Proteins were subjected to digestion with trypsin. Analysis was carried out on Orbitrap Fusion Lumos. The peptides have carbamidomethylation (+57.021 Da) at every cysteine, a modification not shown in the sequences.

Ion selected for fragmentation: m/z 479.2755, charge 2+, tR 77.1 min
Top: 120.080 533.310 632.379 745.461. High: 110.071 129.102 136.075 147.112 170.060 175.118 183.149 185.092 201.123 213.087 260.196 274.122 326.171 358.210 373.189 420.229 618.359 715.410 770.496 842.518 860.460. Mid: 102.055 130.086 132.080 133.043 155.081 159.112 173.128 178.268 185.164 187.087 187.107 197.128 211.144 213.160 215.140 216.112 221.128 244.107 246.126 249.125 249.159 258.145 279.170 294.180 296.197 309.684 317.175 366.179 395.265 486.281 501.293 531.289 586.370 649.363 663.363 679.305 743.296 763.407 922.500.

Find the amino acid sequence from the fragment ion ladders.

For precursor m/z 479.2755 and charge 2+: neutral mass 956.536 Da.

y ladder, read from the C-terminal end, beginning with water plus a proton (19.018):
y1 147.112: +128.094 = K
y2 260.196: +113.084 = L/I
y3 420.229: +160.033 = C(+57.02)
y4 533.310: +113.081 = L/I
y5 632.379: +99.069 = V
y6 745.461: +113.082 = L/I
y7 842.518: +97.057 = P
Beyond the last y ion, up to the whole peptide (MH+): 115.03 = D

Reading from the N-terminal end, the b series starts at a proton (1.007):
b2 213.087: +212.080 = a gap (could be D + P, in either order)
b3 326.171: +113.084 = L/I

Match = DPLVLCIK, mass (calc.) = 956.536 Da. These steps cannot tell L from I.

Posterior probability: 0.99
Annotation: 147.112 [y1 +K]; 260.196 [y2 +I]; 420.229 [y3 +C]; 533.310 [y4 +L]; 632.379 [y5 +V]; 745.461 [y6 +L]; 842.518 [y7 +P]; 213.087 [b2 +DP]; 326.171 [b3 +L]; 129.102 [y1-18]; 130.086 [y1-17]; 185.092 [a2]; 373.189 [int VLC]; 133.043 [immonium C(cam)]